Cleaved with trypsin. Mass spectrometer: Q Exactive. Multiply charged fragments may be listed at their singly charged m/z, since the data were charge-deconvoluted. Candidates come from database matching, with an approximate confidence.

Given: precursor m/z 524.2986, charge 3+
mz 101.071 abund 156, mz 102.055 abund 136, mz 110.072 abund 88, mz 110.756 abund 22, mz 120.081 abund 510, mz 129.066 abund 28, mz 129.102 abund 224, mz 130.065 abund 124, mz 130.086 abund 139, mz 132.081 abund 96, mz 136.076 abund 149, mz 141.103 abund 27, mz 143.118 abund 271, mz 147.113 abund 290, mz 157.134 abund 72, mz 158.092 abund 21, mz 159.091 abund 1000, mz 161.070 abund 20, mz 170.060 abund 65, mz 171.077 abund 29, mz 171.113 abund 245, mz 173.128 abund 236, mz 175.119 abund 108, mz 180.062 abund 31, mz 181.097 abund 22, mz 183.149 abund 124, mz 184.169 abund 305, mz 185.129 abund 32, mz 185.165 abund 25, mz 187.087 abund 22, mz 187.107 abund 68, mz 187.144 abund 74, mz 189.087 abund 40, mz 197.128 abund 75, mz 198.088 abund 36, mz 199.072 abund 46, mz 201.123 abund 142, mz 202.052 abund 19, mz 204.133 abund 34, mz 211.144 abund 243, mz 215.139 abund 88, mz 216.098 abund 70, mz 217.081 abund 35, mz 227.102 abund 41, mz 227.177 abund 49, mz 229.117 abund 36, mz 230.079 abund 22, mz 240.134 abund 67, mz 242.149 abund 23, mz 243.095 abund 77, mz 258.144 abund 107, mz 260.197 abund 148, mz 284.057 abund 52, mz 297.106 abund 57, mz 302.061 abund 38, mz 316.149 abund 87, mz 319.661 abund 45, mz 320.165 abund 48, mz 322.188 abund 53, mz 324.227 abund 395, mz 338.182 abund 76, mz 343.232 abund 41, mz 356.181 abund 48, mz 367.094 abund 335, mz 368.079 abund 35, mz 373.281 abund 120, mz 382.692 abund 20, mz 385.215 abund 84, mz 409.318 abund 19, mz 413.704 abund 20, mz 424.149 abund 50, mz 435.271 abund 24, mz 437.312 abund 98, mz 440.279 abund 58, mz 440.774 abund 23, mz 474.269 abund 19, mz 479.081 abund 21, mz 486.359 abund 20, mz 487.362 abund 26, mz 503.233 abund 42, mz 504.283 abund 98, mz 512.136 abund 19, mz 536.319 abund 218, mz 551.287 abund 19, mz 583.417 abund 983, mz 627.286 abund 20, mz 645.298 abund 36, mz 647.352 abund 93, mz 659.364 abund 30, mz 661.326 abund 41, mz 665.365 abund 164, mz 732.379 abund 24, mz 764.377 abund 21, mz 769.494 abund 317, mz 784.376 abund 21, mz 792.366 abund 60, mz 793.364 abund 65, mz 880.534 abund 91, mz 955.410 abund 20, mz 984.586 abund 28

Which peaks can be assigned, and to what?
147.113 -> y1, 260.197 -> y2, 373.281 -> y3, 187.144 -> y3++, 486.359 -> y4, 583.417 -> y5, 769.494 -> y6, 984.586 -> y8, 171.113 -> b2, 258.144 -> b3, 129.102 -> y1-H2O, 130.086 -> y1-NH3, 880.534 -> y7-NH3, 240.134 -> b3-H2O, 784.376 -> b8-H2O, 143.118 -> a2, 316.149 -> int(SLD), 324.227 -> int(PLL), 437.312 -> int(PLLL), 101.071 -> immonium Q, 159.091 -> immonium W

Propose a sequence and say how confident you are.
VASLDTSQWPLLLK 0.99